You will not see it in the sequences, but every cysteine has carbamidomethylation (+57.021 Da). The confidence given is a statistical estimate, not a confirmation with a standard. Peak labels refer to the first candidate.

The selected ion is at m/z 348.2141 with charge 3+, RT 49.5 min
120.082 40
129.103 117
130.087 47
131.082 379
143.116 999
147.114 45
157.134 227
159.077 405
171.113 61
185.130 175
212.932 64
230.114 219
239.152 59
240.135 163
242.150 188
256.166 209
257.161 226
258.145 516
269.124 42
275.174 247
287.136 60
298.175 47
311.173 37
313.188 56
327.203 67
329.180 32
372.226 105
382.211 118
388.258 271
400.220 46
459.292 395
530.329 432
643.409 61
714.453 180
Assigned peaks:
ion	m/z
y1+	147.114
y2+	275.174
y3+	388.258
y4+	459.292
y5+	530.329
y6+	643.409
y7+	714.453
b2+	171.113
b3+	258.145
b4+	329.180
b5+	400.220
y1-H2O+	129.103
y1-NH3+	130.087
y2-H2O+	257.161
b3-H2O+	240.135
b4-H2O+	311.173
b5-H2O+	382.211
a2+	143.116
a5+	372.226
int SA-CO	131.082
int AL-CO	157.134
int SA	159.077
int AL	185.130
int SAA	230.114
int IQ	242.150
int AAL	256.166
int AIQ	313.188
int AALA	327.203
Top hit: GISAALAAIQK
Certainty: 99%
PTMs: none
Chemical formula: C46H83N13O14
Theoretical neutral mass: 1041.6182 Da
Precursor error: +2.1 ppm
Explained intensity: 95%
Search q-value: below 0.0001
Source protein: Uncharacterized protein (BruAb1_0078, Q57FT8)
Residues: 155-165
Protein's organism: Brucella abortus
Order not fixed by the main ion series: G1-I2

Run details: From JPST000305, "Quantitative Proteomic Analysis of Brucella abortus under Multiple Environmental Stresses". The sample is from Brucella abortus. Sample details: strain: 104-M; material: cells. Digestion was done with trypsin. These spectra were measured on Q Exactive.